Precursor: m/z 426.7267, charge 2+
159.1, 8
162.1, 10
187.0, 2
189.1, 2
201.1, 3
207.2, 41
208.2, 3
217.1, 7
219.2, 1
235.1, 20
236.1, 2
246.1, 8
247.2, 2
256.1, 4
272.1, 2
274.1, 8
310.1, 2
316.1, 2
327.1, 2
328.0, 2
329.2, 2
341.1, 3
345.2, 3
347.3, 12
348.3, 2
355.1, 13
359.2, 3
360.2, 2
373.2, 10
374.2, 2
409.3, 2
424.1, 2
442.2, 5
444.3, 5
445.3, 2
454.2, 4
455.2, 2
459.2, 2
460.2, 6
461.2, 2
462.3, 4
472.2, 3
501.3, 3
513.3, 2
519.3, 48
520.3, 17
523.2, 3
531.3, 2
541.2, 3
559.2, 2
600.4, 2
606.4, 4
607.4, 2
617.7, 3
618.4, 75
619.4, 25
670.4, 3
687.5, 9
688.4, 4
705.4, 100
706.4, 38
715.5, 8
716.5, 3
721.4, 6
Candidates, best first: {"FSVGDTVK": "99%"}
Modifications: none
Precursor mass error: -0.0 ppm
Explained intensity: 68%
Cleavages seen: 6 of 7
Order not fixed by the main ion series: V7-K8
Assigned peaks: a2 at 207.2, b2-H2O at 217.1, b2 at 235.1, y2 at 246.1, b3-H2O at 316.1, y3-H2O at 329.2, y3 at 347.3, b4-H2O at 373.2, b4-H2O iso1 at 374.2, y4-H2O at 444.3, y4 at 462.3, y5-H2O at 501.3, y5 at 519.3, y5 iso1 at 520.3, y6-H2O at 600.4, y6 at 618.4, y6 iso1 at 619.4, y7-H2O at 687.5, y7 at 705.4

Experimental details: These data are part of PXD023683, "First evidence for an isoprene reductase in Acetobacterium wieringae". Digestion was done with trypsin. Acquired on Orbitrap Fusion Lumos with HCD. The fragment scans are low resolution (about ±0.5 m/z).